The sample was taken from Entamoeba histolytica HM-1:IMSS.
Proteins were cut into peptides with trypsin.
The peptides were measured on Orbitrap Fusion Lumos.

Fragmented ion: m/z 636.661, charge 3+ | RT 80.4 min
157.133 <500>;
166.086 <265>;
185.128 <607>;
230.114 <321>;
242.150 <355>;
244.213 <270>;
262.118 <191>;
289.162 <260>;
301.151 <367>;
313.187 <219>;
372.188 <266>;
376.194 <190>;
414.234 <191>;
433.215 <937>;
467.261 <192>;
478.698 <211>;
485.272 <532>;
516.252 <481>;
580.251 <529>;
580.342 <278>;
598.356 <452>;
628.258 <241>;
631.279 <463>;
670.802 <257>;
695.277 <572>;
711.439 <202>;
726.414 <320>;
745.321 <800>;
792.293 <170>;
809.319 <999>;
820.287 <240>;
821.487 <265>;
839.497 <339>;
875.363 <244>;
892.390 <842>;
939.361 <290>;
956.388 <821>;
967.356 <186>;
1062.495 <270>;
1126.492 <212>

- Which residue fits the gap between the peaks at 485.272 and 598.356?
  With a residue mass of 113.084, leucine or isoleucine (L/I) matches the gap of 113.084.

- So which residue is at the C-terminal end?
  R = arginine.

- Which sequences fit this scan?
  LATQAILAGIFNDM(ox)GSGGR
Probability correct: 0.99
Competing matches: -

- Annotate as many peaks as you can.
  - 157.133: a2
- 185.128: b2
- 230.114: int(TQ)
- 242.150: int(LAG)
- 262.118: int(FN)
- 289.162: y3
- 301.151: int(ATQ)
- 313.187: int(QAI)
- 372.188: int(ATQA)
- 376.194: y4
- 414.234: b4
- 433.215: y5
- 467.261: b5-H2O
- 478.698: y9++
- 485.272: b5
- 516.252: y6-CH4SO
- 580.251: y6
- 580.342: b6-H2O
- 598.356: b6
- 631.279: y7-CH4SO
- 695.277: y7
- 711.439: b7
- 745.321: y8-CH4SO
- 792.293: y8-NH3
- 809.319: y8
- 821.487: b9-H2O
- 839.497: b9
- 892.390: y9-CH4SO
- 939.361: y9-NH3
- 956.388: y9
- 1062.495: y11-CH4SO
- 1126.492: y11

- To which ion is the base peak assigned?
  The peak at m/z 809.319 belongs to y8, i.e. the last 8 residues (NDMGSGGR), charge 1+.

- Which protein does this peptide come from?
  proteasome endopeptidase complex (EHI_148040, C4LSX4), residues 181 to 199.

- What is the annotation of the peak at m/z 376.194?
  You are looking at y4 at m/z 376.194, which corresponds to the last 4 residues (SGGR), charge 1+.